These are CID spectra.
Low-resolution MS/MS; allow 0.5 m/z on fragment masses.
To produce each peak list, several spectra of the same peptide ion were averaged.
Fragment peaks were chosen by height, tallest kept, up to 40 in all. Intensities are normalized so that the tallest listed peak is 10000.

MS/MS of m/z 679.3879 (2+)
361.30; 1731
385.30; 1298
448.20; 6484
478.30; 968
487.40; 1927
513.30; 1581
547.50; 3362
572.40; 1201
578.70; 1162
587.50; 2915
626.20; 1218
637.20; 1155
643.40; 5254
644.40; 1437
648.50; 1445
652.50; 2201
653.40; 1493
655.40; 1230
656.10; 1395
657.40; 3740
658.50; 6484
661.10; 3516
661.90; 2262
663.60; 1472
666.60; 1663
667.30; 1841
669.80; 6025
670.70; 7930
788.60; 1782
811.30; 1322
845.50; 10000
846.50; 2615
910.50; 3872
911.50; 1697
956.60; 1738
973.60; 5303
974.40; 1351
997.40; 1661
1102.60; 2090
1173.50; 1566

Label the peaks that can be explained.
361.30,y3 +TLK
448.20,y4 +S
547.50,y5 +V
788.60,y7 +IQ
845.50,y8 +G
973.60,y9 +Q
487.40,y9^2
1102.60,y10 +E
587.50,y11^2 +A
385.30,b4
513.30,b5 +Q
811.30,b8 +GIQ
910.50,b9 +V
997.40,b10 +S
956.60,y9-NH3
478.30,y9-H2O^2
655.40,a7
670.70,precursor-H2O^2
846.50,y8+i
911.50,b9+i
974.40,y9+i

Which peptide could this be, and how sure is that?
LAAEQGIQVSTLK, 0.99

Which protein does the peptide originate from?
Exosome complex exonuclease dis3 (dis3, P37202), residues 199 to 211.